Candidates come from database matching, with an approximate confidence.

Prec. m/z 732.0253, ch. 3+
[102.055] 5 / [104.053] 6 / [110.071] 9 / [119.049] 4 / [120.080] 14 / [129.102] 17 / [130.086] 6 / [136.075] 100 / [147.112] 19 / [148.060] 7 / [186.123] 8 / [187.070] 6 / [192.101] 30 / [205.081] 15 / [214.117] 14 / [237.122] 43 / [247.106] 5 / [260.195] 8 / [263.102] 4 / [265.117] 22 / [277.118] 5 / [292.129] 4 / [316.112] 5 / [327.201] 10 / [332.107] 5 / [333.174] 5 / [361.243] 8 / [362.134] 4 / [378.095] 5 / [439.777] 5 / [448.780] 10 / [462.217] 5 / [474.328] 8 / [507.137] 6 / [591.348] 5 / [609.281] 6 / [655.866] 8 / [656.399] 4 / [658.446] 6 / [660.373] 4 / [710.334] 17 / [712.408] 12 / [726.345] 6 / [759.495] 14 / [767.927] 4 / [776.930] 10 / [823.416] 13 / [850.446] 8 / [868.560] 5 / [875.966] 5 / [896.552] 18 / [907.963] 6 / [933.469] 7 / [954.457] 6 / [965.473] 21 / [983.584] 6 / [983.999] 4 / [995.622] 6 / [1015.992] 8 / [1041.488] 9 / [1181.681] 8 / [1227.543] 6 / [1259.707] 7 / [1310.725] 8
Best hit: YTDDM(+15.99)ELEDAVHTAILTLK - near certain, 99%
Modifications: oxidation on M5
Theoretical neutral mass: 2193.0511 Da
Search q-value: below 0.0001
Source protein: Proteasome subunit alpha type (AXG93_3271s1310, A0A176VMP1)
Residues: 178-196
Order not fixed by the main ion series: D9-A10, A14-I15
Peak labels: [(102.055, "Imm-E"), (104.053, "Imm-M"), (110.071, "Imm-H"), (129.102, "y1-H2O"), (130.086, "y1-NH3"), (136.075, "Imm-Y"), (147.112, "y1"), (187.070, "int(DA)"), (237.122, "a2"), (247.106, "b2-H2O"), (260.195, "y2"), (265.117, "b2"), (316.112, "int(EDA)"), (332.107, "int(TDD)"), (361.243, "y3"), (362.134, "b3-H2O"), (378.095, "int(DDM(+15.99))"), (439.777, "y8-H2O(2+)"), (448.780, "y8(2+)"), (474.328, "y4"), (507.137, "int(DDM(+15.99)E)"), (591.348, "y11(2+)"), (655.866, "y12(2+)"), (658.446, "y6"), (712.408, "y13(2+)"), (726.345, "precursor-NH3(3+)"), (759.495, "y7"), (767.927, "y14-H2O(2+)"), (776.930, "y14(2+)"), (850.446, "y15(2+)"), (875.966, "y16-CH4SO(2+)"), (896.552, "y8"), (907.963, "y16(2+)"), (933.469, "y17-CH4SO(2+)"), (965.473, "y17(2+)"), (983.999, "y18-CH4SO(2+)"), (995.622, "y9"), (1015.992, "y18(2+)"), (1181.681, "y11"), (1310.725, "y12")]

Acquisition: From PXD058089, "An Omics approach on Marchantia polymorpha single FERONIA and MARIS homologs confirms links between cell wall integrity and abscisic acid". Species sampled: Marchantia polymorpha. Sample conditions: run type: fraction series; material: thallus with rhizoids; pooled conditions: Tak-1, Tak-2, Mpfer-1, Mpmri-1; extract: strong cation exchange fractionation; fraction: SCX fraction 8. Protease used: trypsin. The peptide ions were fragmented by HCD; the mass spectrometer was Q Exactive Plus.